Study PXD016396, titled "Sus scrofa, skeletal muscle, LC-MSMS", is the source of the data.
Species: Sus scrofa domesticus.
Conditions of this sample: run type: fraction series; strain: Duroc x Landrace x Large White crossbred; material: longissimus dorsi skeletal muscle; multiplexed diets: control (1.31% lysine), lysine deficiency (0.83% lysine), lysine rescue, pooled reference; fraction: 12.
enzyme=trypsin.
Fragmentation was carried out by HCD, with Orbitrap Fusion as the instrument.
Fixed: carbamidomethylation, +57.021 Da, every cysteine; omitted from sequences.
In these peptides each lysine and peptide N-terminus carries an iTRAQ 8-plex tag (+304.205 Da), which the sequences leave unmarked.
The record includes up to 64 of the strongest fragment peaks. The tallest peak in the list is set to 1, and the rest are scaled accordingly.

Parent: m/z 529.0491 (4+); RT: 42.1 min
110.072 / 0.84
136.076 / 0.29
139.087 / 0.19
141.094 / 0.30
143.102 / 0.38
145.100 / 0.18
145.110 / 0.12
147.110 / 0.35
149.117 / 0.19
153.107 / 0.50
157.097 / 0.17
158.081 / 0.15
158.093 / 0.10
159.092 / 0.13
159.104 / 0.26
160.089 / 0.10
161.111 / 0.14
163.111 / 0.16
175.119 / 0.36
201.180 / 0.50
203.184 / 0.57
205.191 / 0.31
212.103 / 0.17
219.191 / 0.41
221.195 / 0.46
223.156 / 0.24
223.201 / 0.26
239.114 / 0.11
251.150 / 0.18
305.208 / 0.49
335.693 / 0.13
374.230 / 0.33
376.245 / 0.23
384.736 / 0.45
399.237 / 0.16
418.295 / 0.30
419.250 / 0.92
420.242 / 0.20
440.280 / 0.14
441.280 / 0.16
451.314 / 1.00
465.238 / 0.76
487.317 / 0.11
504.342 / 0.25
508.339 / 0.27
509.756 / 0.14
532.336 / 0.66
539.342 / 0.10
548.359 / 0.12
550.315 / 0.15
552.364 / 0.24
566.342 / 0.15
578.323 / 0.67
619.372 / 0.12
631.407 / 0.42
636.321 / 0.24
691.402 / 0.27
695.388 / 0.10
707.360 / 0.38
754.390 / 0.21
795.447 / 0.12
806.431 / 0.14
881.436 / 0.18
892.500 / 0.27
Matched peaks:
* 419.25 = b(1)
* 110.07 = Imm-H
* 532.34 = b(2)
* 384.74 = b(4)++
* 631.41 = b(3)
* 504.34 = a(2)
* 881.44 = y(5)
* 441.28 = b(5)++
* 566.34 = y(2)
* 806.43 = y(4)-H2O
* 509.76 = y(6)++
* 695.39 = y(3)
* 539.34 = b(7)-H2O++
Best hit: NLVHIITHGEEKD
Estimated probability: 0.99
Calculated monoisotopic mass: 2112.1789 Da | Intensity explained: 24% | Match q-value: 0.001 | Measured neutral mass: 2112.167 Da